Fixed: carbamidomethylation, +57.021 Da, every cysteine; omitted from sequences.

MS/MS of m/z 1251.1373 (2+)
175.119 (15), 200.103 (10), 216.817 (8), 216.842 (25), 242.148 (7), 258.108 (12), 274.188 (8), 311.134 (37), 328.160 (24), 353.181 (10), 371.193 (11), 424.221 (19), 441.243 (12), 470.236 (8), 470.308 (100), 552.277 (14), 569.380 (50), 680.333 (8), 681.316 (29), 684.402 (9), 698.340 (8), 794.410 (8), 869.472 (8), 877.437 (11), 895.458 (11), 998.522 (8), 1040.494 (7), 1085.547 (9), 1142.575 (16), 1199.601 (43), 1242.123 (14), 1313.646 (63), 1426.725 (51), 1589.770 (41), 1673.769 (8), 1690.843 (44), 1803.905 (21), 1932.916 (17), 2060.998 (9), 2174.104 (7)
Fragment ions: 175.12 y_1 | 274.19 y_2 | 470.31 y_4 | 569.38 y_5 | 684.40 y_6 | 869.47 y_8 | 998.52 y_9 | 1085.55 y_10 | 1142.58 y_11 | 1199.60 y_12 | 1313.65 y_13 | 1426.73 y_14 | 1589.77 y_15 | 1690.84 y_16 | 1803.91 y_17 | 2061.00 y_19 | 2174.10 y_20 | 200.10 b_2 | 328.16 b_3 | 441.24 b_4 | 698.34 b_6 | 1932.92 b_18 | 311.13 b_3-NH3 | 424.22 b_4-NH3 | 552.28 b_5-NH3 | 680.33 b_6-H2O | 681.32 b_6-NH3 | 794.41 b_7-NH3 | 895.46 b_8-NH3 | 1242.12 prec-H2O^2 | 242.15 QL internal | 258.11 QE internal | 353.18 LQE-H2O internal | 371.19 LQE internal
Rank 1: QAQLQELTYLNGGSENADVPVVR
Assignment confidence: 0.99
Modifications: none
Theoretical neutral mass: 2500.2558 Da
Precursor error: +1.7 ppm
Backbone bonds with an ion: 18 of 22
From protein: KH domain-containing, RNA-binding, signal transduction-associated protein 3 (KHDRBS3, O75525)
Residues: 165-187
Measured neutral mass: 2500.260 Da

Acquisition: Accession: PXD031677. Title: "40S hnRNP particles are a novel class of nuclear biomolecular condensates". Sampled organism(s): Homo sapiens. Proteins were proteolysed with trypsin.